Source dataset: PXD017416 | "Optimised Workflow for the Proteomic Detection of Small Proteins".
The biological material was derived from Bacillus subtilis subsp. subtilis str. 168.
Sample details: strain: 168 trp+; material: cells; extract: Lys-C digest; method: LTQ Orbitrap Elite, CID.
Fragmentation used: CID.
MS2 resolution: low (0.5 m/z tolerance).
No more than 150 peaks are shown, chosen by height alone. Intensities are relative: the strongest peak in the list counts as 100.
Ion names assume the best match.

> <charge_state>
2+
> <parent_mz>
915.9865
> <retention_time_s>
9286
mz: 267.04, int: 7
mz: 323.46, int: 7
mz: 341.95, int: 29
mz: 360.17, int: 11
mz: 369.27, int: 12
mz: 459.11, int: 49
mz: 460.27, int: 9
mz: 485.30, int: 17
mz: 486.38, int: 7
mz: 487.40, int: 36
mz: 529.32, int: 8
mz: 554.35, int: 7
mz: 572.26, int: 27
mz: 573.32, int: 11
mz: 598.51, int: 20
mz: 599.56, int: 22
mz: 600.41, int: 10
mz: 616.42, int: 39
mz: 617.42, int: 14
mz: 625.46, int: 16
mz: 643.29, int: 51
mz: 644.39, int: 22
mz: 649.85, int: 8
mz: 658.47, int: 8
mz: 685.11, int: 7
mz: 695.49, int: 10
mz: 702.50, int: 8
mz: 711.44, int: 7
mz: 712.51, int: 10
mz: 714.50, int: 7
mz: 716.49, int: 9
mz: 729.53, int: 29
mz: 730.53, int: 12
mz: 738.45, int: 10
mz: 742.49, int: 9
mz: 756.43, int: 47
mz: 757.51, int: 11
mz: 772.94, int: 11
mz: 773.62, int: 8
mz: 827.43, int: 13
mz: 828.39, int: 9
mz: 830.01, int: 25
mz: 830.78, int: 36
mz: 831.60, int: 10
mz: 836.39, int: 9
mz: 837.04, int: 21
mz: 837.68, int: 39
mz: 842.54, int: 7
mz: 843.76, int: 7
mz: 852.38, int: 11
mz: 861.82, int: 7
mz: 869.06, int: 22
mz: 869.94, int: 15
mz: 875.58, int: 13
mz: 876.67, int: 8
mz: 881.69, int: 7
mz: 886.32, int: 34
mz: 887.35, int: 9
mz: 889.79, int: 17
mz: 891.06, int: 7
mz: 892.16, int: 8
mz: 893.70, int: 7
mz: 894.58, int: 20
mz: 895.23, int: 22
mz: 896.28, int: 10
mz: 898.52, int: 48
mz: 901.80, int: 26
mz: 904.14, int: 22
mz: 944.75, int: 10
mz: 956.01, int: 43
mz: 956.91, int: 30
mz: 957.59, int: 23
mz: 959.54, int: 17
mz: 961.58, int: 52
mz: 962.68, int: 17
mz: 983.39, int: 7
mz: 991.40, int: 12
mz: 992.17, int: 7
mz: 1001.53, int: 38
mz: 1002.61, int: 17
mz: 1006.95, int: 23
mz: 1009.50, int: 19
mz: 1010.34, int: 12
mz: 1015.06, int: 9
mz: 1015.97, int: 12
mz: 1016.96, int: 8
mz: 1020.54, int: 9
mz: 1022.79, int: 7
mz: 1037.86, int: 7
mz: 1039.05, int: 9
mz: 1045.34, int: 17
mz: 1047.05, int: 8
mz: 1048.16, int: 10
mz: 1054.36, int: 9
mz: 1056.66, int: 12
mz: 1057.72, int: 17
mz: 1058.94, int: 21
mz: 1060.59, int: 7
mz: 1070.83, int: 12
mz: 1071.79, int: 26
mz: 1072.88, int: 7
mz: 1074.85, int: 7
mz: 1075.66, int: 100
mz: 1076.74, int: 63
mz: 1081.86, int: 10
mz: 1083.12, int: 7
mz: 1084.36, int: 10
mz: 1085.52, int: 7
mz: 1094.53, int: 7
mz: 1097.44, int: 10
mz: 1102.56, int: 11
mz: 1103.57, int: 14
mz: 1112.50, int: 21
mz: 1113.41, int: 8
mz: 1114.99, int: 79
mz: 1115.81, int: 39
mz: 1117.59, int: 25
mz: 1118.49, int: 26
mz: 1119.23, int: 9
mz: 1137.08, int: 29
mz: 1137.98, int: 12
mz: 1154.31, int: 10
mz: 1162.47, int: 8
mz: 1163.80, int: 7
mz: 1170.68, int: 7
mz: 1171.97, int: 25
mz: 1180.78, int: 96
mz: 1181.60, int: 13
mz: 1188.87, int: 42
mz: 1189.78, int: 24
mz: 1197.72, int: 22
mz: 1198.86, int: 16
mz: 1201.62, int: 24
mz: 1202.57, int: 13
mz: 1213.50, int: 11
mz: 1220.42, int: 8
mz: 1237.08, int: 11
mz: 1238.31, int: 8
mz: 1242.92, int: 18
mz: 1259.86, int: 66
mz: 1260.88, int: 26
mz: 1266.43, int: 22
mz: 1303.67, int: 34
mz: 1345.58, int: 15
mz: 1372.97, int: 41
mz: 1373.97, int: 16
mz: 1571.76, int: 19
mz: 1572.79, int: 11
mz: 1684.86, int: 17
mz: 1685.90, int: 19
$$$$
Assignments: y4 (487.40), y5 +E (616.42), y6 +I (729.53), y8 +MT (961.58), y9 +N (1075.66), y10 +I (1188.87), y11 +A (1259.86), y12 +I (1372.97), y16^2+ (837.04), b4 (360.17), b5 +V (459.11), b6 +I (572.26), b7 +A (643.29), b8 +I (756.43), b10 +NM (1001.53), b11 +T (1102.56), b15 (1571.76), b16 +L (1684.86), y6-18 (711.44), y6-17 (712.51), y10-18 (1170.68), b6-18 (554.35), b7-18 (625.46), b8-18 (738.45), b10-18 (983.39), b12-18 (1197.72), a9 (842.54), b5 M+1 (460.27), b6 M+1 (573.32), y5 M+1 (617.42), b7 M+1 (644.39), y6 M+1 (730.53), b8 M+1 (757.51), y8 M+1 (962.68), b10 M+1 (1002.61), y9 M+1 (1076.74), y10 M+1 (1189.78), b12-18 M+1 (1198.86), y11 M+1 (1260.88), y12 M+1 (1373.97), b15 M+1 (1572.79), b16 M+1 (1685.90)
Likeliest peptide: [Carbamyl]-DGSGVIAINMTIENLLK (high)
PTMs: carbamylation on the N-terminus
Explained intensity: 38%
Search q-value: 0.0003
Species: Bacillus subtilis
Stretches of unproven order: G2-G4, N14-L15